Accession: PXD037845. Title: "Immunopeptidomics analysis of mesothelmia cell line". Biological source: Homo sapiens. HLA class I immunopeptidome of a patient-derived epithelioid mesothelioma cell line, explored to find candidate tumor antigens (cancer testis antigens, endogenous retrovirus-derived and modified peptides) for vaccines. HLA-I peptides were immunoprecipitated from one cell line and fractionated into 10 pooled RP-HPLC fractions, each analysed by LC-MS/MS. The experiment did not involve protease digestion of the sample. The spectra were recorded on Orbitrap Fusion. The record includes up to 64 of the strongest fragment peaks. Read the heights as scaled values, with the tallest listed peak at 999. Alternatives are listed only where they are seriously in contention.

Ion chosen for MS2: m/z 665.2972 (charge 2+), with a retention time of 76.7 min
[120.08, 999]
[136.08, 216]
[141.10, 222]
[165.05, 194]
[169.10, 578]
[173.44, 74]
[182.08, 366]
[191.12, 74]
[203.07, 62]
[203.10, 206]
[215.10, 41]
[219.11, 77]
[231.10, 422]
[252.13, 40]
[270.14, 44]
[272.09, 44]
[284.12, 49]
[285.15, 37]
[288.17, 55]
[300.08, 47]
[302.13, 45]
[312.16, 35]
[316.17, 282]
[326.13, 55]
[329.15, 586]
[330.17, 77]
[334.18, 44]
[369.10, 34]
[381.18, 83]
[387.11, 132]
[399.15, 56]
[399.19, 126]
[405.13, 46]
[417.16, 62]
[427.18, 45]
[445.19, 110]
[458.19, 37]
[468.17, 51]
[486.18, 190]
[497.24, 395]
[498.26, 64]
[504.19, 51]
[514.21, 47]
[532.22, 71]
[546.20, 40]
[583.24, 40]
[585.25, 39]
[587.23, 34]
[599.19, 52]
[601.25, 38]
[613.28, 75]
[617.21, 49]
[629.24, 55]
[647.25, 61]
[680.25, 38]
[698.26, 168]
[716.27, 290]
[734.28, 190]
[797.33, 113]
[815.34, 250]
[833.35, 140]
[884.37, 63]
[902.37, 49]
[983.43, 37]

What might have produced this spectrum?
TEVDSDSVPAFY, probability 99%

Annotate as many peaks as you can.
120.08: Imm-F, 329.15: y2, 169.10: int(PA), 231.10: b2, 497.24: y4, 182.08: y1, 716.27: b7-H2O, 316.17: int(PAF), 815.34: b8-H2O, 141.10: int(PA-CO), 136.08: Imm-Y, 203.10: a2, 734.28: b7, 833.35: b8, 399.19: int(DSVP), 445.19: b4, 330.17: b3, 219.11: int(AF), 191.12: int(AF-CO), 532.22: b5, 417.16: int(VDSD), 203.07: int(DS), 647.25: b6, 629.24: b6-H2O, 284.12: int(VDS-H2O), 514.21: b5-H2O, 405.13: int(DSDS), 302.13: int(VDS), 427.18: b4-H2O, 215.10: int(VD), 983.43: b10-H2O, 312.16: b3-H2O